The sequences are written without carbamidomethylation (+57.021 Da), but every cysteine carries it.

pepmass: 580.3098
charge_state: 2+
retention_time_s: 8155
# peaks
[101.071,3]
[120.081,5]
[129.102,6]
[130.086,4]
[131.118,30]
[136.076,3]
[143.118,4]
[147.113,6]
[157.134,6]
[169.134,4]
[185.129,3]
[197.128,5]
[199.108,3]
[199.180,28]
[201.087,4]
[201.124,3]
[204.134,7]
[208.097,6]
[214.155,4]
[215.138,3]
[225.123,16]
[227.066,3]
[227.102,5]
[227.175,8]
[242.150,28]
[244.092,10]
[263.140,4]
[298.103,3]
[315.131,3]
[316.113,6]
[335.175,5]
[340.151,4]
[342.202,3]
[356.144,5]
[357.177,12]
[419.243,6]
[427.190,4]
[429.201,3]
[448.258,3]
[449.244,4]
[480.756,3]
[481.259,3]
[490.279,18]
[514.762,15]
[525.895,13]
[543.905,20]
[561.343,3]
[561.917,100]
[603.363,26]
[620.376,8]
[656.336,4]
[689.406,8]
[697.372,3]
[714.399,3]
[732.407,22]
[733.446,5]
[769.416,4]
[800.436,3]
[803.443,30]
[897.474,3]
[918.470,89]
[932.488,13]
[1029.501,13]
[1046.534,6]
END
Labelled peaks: y8 = 918.470; y7 = 803.443; b2 = 242.150; y5 = 603.363; y6 = 732.407; y4 = 490.279; b2-NH3 = 225.123; y9-H2O++ = 514.762; y9-NH3 = 1029.501; b3 = 357.177; internal QD = 244.092; y3 = 419.243; internal DAE = 316.113; internal IA-CO = 157.134; y9 = 1046.534; internal AE = 201.087; y2 = 263.140; a2 = 214.155; b3-NH3 = 340.151; b8++ = 449.244; internal DAE-H2O = 298.103; internal QDA = 315.131; internal IA = 185.129; b8 = 897.474; imm. Q = 101.071; y6-H2O = 714.399; internal DAEI = 429.201
Proposed sequence: LQDAEIARLM
Estimated confidence: 99%
Modified residues: none | Elemental formula: C49H86N14O16S | Theoretical neutral mass: 1158.6067 Da | Precursor mass error: -1.4 ppm | Share of listed intensity explained: 50% | Bond coverage: 8 of 9 | Species: Homo sapiens | Neutral mass: 1158.605 Da | Stretches of unproven order: L9-M10
Another precursor seems to contribute: LLDQGALLMGK, 2+, precursor 579.83. Ions: y1 = 147.113; y2 = 204.134; b2 = 227.175; y3 = 335.175; b3 = 342.202; y4 = 448.258; y5 = 561.343; y7 = 689.406; y9 = 932.488

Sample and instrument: Taxon: Homo sapiens. Fragmentation = HCD.